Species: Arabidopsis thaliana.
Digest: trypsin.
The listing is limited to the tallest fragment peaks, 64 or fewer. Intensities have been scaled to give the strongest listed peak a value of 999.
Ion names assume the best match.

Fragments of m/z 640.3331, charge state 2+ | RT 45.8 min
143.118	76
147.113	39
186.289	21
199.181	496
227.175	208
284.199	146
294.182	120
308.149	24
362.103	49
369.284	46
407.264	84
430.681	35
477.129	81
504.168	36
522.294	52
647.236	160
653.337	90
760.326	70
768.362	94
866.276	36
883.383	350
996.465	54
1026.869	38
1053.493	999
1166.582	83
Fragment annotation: y1 (147.113); y2 (294.182); y3 (407.264); y4 (522.294); y5 (653.337); y6 (768.362); y7 (883.383); y8 (996.465); y9 (1053.493); y10 (1166.582); b2 (227.175); b3 (284.199); a2 (199.181); int DDM (362.103); int DDMD (477.129)
Shortlist:
1) LLGIDDMDIFK: 99%
Theoretical neutral mass: 1278.6530 Da | Share of listed intensity explained: 84% | Bonds covered: 10 of 10 | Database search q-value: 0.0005 | Source protein: Probable alpha,alpha-trehalose-phosphate synthase [UDP-forming] 7 (TPS7, Q9LMI0) | Position in protein: 335-345 | Organism: Arabidopsis thaliana